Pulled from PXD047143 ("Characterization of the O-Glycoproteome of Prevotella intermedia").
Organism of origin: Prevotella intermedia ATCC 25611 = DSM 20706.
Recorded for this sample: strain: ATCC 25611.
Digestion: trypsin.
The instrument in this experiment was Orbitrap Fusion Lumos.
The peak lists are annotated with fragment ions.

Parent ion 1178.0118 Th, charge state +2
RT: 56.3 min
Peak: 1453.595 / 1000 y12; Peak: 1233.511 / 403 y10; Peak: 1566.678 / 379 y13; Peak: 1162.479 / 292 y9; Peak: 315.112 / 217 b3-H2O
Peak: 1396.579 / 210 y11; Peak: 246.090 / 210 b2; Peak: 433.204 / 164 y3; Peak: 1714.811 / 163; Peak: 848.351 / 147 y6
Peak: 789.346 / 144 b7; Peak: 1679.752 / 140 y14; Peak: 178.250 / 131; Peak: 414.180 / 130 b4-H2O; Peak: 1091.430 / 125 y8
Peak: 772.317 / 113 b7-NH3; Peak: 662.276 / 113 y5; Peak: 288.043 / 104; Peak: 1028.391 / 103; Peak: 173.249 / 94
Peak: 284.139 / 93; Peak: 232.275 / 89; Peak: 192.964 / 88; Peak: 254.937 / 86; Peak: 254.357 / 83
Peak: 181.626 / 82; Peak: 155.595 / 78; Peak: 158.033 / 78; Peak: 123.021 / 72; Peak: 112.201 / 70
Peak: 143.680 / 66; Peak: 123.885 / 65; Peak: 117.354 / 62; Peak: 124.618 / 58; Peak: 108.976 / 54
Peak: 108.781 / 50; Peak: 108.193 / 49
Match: NMSVDELIGYAANEWNDEER - secure, 99%
Modified residues: none
Elemental formula: C99H147N27O38S
Explained intensity: 68%
Backbone bonds with an ion: 11 of 19
Observed mass: 2354.009 Da
Order not fixed by the main ion series: N1-M2, S3-E6, N13-E14, N16-D17, E18-R20